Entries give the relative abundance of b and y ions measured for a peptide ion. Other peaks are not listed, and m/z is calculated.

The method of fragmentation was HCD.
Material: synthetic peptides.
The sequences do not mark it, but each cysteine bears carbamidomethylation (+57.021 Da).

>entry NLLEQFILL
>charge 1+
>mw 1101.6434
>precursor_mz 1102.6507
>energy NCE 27
peak_mz  abundance  ion
745.39  100  b(6)
858.47  84  b(7)
971.56  42  b(8)
598.32  24  b(5)
341.22  23  b(3)
470.26  22  b(4)
228.13  14  b(2)
633.40  11  y(5)

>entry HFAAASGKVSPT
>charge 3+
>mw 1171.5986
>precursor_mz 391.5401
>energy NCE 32
peak_mz  abundance  ion
427.21  100  b(4)
285.13  77  b(2)
356.17  56  b(3)
217.12  36  y(2)
498.25  36  b(5)
120.07  16  y(1)
642.30  14  b(7)
588.34  14  y(6)
478.75  14  b(10)^2+
304.15  7  y(3)
675.37  7  y(7)
770.39  6  b(8)
435.24  4  b(9)^2+
585.28  4  b(6)

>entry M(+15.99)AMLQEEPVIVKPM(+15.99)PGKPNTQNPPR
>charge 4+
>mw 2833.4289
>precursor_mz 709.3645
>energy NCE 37
peak_mz  abundance  ion
923.47  100  y(8)
219.08  88  b(2)
350.12  83  b(3)
725.37  42  y(13)^2+
1205.64  36  y(11)
603.32  35  y(11)^2+
693.36  35  b(12)^2+
1385.72  33  b(12)
369.22  30  y(3)
789.41  27  y(14)^2+
993.55  24  y(18)^2+
1449.73  19  y(13)
462.24  15  y(8)^2+
662.70  14  y(18)^3+
175.12  14  y(1)
895.49  13  y(16)^2+
483.27  12  y(4)
826.42  12  y(7)
712.37  12  y(6)
838.95  10  y(15)^2+
611.33  7  y(5)
463.20  7  b(4)
272.17  7  y(2)
1051.56  5  y(9)
720.31  5  b(6)
597.33  4  y(16)^3+
676.84  4  y(12)^2+
945.02  4  y(17)^2+
526.29  4  y(9)^2+
849.35  4  b(7)
591.26  4  b(5)
1058.07  4  y(19)^2+
1108.59  3  y(10)
554.80  3  y(10)^2+
1122.59  3  y(20)^2+
483.91  3  y(13)^3+
741.89  2  b(13)^2+

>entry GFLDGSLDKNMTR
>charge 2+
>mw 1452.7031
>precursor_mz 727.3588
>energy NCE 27
peak_mz  abundance  ion
625.31  100  y(11)^2+
511.26  95  y(9)^2+
1136.54  61  y(10)
568.77  53  y(10)^2+
1021.51  52  y(9)
764.37  41  y(6)
205.10  30  b(2)
877.46  30  y(7)
649.35  30  y(5)
521.25  22  y(4)
964.49  18  y(8)
698.85  17  y(12)^2+
1249.62  15  y(11)
433.21  14  b(4)
318.18  12  b(3)
805.37  7  b(8)
175.12  6  y(1)
690.35  6  b(7)
577.26  6  b(6)
482.75  5  y(8)^2+
1178.55  4  b(11)
276.17  3  y(2)

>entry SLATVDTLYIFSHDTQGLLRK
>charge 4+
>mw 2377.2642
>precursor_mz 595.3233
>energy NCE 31
peak_mz  abundance  ion
201.12  100  b(2)
789.43  99  y(13)^2+
954.00  81  y(16)^2+
651.35  69  y(11)^2+
707.89  57  y(12)^2+
1003.54  34  y(17)^2+
896.49  30  y(15)^2+
845.97  28  y(14)^2+
577.82  26  y(10)^2+
534.30  16  y(9)^2+
930.54  14  y(8)
272.16  14  b(3)
815.51  13  y(7)
586.40  12  y(5)
1154.63  11  y(10)
1301.70  10  y(11)
669.36  7  y(17)^3+
1067.60  7  y(9)
373.21  6  b(4)
587.30  5  b(6)
416.30  5  y(3)
147.11  5  y(1)
472.26  5  y(12)^3+
472.28  5  b(5)
688.35  4  b(7)
714.46  4  y(6)
303.21  4  y(2)
636.34  3  y(16)^3+
964.50  3  b(9)
526.62  3  y(13)^3+
1414.78  3  y(12)
564.31  3  y(14)^3+
703.04  2  y(18)^3+
1054.06  2  y(18)^2+
434.57  2  y(11)^3+
408.26  2  y(7)^2+
801.44  2  b(8)
529.38  2  y(4)
465.77  2  y(8)^2+
726.72  1  y(19)^3+
1577.84  1  y(13)
293.71  1  y(5)^2+